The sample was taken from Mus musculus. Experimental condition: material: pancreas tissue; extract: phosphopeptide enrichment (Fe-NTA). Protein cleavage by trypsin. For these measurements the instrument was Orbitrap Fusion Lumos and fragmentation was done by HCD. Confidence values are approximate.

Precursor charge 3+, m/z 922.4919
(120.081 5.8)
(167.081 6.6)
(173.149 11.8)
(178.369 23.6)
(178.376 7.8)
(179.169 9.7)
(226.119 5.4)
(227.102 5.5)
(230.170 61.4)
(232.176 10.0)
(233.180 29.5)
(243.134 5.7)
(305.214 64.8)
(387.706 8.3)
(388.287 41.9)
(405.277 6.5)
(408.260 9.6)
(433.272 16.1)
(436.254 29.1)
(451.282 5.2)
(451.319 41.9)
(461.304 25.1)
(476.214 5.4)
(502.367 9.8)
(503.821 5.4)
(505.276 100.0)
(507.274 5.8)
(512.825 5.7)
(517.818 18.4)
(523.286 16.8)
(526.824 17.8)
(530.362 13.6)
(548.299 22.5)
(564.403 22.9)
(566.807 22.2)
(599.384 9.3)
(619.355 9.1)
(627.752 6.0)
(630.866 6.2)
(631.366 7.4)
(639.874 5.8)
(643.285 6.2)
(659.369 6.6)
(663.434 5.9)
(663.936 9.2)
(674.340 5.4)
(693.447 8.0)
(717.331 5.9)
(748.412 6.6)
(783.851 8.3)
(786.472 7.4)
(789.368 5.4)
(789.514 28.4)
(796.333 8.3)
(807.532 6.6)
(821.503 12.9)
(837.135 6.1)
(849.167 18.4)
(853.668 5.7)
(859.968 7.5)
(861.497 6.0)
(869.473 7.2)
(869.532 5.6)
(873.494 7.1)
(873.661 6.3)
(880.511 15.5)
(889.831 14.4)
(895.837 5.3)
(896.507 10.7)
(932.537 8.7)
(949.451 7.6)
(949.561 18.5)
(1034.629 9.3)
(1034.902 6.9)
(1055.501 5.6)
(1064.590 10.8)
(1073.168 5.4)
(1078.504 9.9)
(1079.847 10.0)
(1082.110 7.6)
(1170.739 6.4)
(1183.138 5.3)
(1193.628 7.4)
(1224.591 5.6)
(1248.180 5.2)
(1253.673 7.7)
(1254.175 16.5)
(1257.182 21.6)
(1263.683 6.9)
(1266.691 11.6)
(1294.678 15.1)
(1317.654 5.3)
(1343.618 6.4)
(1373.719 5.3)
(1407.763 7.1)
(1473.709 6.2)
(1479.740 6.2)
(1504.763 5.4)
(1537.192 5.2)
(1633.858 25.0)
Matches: {"(+304.21)-MS(+79.97)PK(+304.21)PELTEDQK(+304.21)QEI": "very strong, 99%"}
Modifications: a TMTpro tag on the N-terminus, phosphorylation on S2, a TMTpro tag on K4 and a TMTpro tag on K12
Formula: C99[13C]21H201N22[15N]6O40PS
Theoretical neutral mass: 2764.4540 Da
Precursor error: -0.0 ppm
Explained intensity: 32%
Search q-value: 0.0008
Protein: Centrin-2 (Cetn2, Q9R1K9)
Species: Mus musculus
Fragment annotation:
* 243.13 = y2-H2O
* 305.21 = whole tag
* 408.26 = a1
* 436.25 = b1
* 505.28 = b2-H3PO4
* 517.82 = b4-H3PO4++
* 566.81 = b4++
* 630.87 = b6-H3PO4++
* 631.37 = b6-H3PO4++ M+1
* 821.50 = y4
* 859.97 = b10-H3PO4++
* 889.83 = p-H3PO4+++
* 932.54 = y5-NH3
* 949.56 = y5
* 1034.63 = b4-H3PO4
* 1064.59 = y6
* 1082.11 = y13++
* 1193.63 = y7
* 1294.68 = y8
* 1407.76 = y9
* 1633.86 = y11